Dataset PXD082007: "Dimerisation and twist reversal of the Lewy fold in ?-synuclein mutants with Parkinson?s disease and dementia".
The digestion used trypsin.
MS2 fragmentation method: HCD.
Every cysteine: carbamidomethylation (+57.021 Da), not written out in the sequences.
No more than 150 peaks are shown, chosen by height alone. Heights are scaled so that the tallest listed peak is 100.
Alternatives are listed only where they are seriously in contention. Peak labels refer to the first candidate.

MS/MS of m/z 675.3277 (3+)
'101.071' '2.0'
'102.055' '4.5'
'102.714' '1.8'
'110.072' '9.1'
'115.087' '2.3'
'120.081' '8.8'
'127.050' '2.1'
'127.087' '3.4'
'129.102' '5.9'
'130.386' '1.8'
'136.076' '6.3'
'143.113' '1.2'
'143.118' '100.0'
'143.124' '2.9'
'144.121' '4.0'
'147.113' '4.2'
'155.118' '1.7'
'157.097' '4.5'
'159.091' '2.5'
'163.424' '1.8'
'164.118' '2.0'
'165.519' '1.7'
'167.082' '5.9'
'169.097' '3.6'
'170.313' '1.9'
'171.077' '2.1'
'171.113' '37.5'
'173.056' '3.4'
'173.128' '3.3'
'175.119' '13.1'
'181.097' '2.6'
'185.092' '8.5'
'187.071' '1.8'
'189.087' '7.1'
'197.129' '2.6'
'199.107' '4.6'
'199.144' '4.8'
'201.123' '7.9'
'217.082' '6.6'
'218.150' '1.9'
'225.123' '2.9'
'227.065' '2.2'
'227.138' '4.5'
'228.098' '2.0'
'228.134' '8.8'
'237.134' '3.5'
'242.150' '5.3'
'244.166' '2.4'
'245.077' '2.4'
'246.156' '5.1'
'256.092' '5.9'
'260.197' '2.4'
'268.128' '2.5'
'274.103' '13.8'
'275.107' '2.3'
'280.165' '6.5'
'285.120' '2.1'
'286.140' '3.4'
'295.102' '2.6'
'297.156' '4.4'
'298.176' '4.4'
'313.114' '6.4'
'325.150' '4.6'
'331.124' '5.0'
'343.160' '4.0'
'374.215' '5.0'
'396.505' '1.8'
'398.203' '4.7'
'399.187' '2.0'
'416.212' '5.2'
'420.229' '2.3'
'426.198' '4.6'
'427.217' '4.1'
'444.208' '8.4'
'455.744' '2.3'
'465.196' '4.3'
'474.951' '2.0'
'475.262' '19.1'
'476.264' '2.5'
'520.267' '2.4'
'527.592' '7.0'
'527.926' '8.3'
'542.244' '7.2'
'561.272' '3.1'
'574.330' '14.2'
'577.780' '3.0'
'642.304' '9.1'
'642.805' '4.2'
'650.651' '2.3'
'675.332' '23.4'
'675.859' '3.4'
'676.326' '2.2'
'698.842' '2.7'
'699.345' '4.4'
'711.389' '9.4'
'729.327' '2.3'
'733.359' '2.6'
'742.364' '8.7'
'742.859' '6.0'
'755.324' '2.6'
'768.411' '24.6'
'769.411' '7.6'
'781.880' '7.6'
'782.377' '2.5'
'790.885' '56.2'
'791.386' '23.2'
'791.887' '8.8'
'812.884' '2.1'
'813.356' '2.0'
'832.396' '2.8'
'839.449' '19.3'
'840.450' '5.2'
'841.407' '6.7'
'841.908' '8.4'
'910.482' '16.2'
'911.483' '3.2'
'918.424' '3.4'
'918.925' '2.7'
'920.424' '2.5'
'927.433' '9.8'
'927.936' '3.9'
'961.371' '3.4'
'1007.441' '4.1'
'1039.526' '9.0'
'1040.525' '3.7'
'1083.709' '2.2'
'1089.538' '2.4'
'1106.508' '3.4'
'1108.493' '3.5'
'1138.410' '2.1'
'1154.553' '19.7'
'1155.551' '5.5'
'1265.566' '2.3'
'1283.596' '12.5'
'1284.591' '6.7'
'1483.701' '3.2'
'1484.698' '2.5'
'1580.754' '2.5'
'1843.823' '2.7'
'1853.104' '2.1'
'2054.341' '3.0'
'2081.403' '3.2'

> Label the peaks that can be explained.
- 175.12: y1 +R
- 246.16: y2 +A
- 374.22: y3 +Q
- 475.26: y4 +T
- 574.33: y5 +V
- 711.39: y6 +H
- 768.41: y7 +G
- 839.45: y8 +A
- 420.23: y8^2+
- 910.48: y9 +A
- 455.74: y9^2+
- 1039.53: y10 +E
- 520.27: y10^2+
- 1154.55: y11 +D
- 577.78: y11^2+
- 1283.60: y12 +E
- 642.30: y12^2+
- 698.84: y13^2+ +L
- 1483.70: y14 +S
- 742.36: y14^2+
- 1580.75: y15 +P
- 790.89: y15^2+
- 841.41: y16^2+ +T
- 927.43: y18^2+ +GD
- 171.11: b2 +GI
- 228.13: b3 +G
- 343.16: b4 +D
- 444.21: b5 +T
- 733.36: y14-18^2+
- 781.88: y15-18^2+
- 918.42: y18-18^2+
- 325.15: b4-18
- 426.20: b5-18
- 143.12: a2
- 416.21: a5
- 157.10: int(PS-28)
- 167.08: int(PS-18)
- 173.06: int(GD)
- 173.13: int(SL-28)
- 181.10: int(TP-18)
- 185.09: int(PS)
- 189.09: int(DT-28)
- 199.11: int(TP)
- 201.12: int(SL)
- 217.08: int(DT)
- 227.07: int(ED-18)
- 237.13: int(HV)
- 245.08: int(ED)
- 256.09: int(GDT-18)
- 274.10: int(GDT)
- 280.17: int(PSL-18)
- 286.14: int(IGD)
- 298.18: int(PSL)
- 427.22: int(PSLE)
- 542.24: int(PSLED)
- 101.07: imm. Q
- 102.06: imm. E
- 110.07: imm. H
- 144.12: a2 13C
- 275.11: int(GDT) 13C
- 476.26: y4 13C
- 642.81: y12^2+ 13C
- 699.35: y13^2+ 13C
- 742.86: y14^2+ 13C
- 769.41: y7 13C
- 782.38: y15-18^2+ 13C
- 791.39: y15^2+ 13C
- 791.89: y15^2+ 13C2
- 840.45: y8 13C
- 841.91: y16^2+ 13C
- 911.48: y9 13C
- 918.93: y18-18^2+ 13C
- 927.94: y18^2+ 13C
- 1040.53: y10 13C
- 1155.55: y11 13C
- 1284.59: y12 13C
- 1484.70: y14 13C

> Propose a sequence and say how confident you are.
{"GIGDTPSLEDEAAGHVTQAR": "high, 99%"}

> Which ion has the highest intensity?
The ion a2 gives the peak at m/z 143.118; it corresponds to the first 2 residues (GI), charge 1+, minus CO.